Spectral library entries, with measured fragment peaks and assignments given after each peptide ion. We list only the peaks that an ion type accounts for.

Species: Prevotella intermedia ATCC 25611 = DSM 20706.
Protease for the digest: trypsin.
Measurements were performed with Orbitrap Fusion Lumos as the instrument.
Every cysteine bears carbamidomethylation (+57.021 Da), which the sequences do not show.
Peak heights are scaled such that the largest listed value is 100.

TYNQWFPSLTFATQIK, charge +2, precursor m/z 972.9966
120.0806 ... 14 imm(F)
129.1018 ... 11 y1-H2O
136.0755 ... 16 imm(Y)
147.1127 ... 11 y1
159.0919 ... 8 imm(W)
185.0919 ... 8 int. PS
237.1232 ... 57 a2
243.1087 ... 45 int. NQ
265.1182 ... 32 b2
278.1140 ... 14 int. YN
280.1651 ... 9 int. PSL-H2O
298.1759 ... 16 int. PSL
315.1447 ... 7 int. QW
379.1613 ... 22 b3
399.2234 ... 11 int. PSLT
429.1866 ... 15 int. NQW
489.3036 ... 18 y4
507.2213 ... 21 b4
560.3409 ... 18 y5
617.3268 ... 12 int. PSLTFA
693.3007 ... 20 b5
707.4119 ... 11 y6
808.4548 ... 26 y7
1105.6265 ... 100 y10
1252.6925 ... 47 y11
1438.7700 ... 18 y12
ID confidence: confident